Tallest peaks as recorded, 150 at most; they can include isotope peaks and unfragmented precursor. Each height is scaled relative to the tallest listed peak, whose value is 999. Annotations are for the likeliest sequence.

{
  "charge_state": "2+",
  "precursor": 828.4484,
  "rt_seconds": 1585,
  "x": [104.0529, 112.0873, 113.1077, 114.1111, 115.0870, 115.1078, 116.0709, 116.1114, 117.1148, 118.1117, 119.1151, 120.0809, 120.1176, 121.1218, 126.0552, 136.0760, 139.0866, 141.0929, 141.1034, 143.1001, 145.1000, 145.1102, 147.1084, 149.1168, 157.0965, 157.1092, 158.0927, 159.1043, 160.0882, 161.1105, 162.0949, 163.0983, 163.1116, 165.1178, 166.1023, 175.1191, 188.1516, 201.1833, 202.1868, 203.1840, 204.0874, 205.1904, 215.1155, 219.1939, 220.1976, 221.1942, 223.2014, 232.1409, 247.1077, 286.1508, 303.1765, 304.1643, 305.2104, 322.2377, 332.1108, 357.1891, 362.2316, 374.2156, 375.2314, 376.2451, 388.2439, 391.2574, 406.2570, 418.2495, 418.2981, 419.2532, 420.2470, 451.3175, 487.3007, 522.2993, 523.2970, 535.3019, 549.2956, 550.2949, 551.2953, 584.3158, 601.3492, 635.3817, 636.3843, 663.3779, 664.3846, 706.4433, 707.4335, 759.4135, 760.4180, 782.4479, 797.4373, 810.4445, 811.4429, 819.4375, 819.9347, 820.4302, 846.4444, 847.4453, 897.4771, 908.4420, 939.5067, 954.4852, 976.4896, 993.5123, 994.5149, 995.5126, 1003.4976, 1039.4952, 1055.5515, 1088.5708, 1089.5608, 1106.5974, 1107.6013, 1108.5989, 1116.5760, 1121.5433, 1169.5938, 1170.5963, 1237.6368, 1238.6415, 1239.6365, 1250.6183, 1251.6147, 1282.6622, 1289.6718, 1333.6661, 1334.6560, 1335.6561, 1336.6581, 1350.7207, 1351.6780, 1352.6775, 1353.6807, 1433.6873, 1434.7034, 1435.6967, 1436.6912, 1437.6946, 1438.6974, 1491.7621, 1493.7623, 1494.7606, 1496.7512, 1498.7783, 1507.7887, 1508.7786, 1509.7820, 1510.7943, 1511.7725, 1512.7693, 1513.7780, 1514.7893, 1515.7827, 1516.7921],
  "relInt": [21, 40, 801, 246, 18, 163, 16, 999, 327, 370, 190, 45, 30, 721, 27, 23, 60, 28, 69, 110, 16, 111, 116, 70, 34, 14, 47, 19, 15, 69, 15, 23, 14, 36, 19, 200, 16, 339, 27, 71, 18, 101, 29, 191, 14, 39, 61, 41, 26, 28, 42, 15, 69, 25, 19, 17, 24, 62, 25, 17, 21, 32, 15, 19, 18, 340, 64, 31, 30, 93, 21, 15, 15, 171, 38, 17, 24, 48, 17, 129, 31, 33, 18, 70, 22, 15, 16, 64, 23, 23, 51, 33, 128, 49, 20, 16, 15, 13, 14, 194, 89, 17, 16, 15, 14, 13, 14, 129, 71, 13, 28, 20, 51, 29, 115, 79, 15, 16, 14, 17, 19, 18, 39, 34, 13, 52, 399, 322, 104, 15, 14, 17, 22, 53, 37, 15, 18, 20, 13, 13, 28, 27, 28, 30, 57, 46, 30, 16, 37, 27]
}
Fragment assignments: imm M (104.0529), imm R-NH3 (112.0873), tag reporter (113.1077), tag reporter (114.1111), tag reporter (115.1078), tag reporter (116.1114), tag reporter (117.1148), tag reporter (118.1117), tag reporter (119.1151), tag reporter (120.1176), tag reporter (121.1218), y1-H2O (157.1092), y1-NH3 (158.0927), y1 (175.1191), y2-NH3 (215.1155), y2 (232.1409), y3-NH3 (286.1508), y3 (303.1765), whole tag (305.2104), y4-NH3 (357.1891), y4 (374.2156), a1 (391.2574), b1 (419.2532), y5 (487.3007), a2 (522.2993), b2 (550.2949), b2 13C (551.2953), y6-NH3 (584.3158), y6 (601.3492), a3 (635.3817), a3 13C (636.3843), b3 (663.3779), b3 13C (664.3846), y8 (759.4135), y8 13C (760.4180), b4 (810.4445), b4 13C (811.4429), p-H2O++ (819.4375), p-NH3++ (819.9347), p-NH3++ 13C (820.4302), y9 (846.4444), y9 13C (847.4453), b5 (897.4771), y10-NH3 (976.4896), y10 (993.5123), y10 13C (994.5149), y10 13C2 (995.5126), b7 (1055.5515), y11-H2O (1088.5708), y11-NH3 (1089.5608), y11 (1106.5974), y11 13C (1107.6013), y11 13C2 (1108.5989), b8 (1169.5938), b8 13C (1170.5963), y12 (1237.6368), y12 13C (1238.6415), y12 13C2 (1239.6365), b9 (1282.6622)
Peptide candidates:
1) [iTRAQ8plex]-NMLFSGTNIAAGR (0.99)
Elemental formula: C64[13C]7H118N21[15N]O21S; Monoisotopic mass: 1654.8768 Da; Precursor mass error: +3.3 ppm; Backbone bonds with an ion: 11 of 12; Observed mass: 1654.882 Da

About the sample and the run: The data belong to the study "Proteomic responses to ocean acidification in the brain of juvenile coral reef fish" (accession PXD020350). Sample origin: Acanthochromis polyacanthus. Recorded for this sample: material: whole brain; time: juvenile, 5 weeks old; extract: protein, tryptic peptides, SCX fractionated; mixed channels: control and elevated CO2 (short-term, long-term, inter-generational) for sensitive and tolerant parental phenotypes. enzyme=trypsin. Acquired on Q Exactive HF.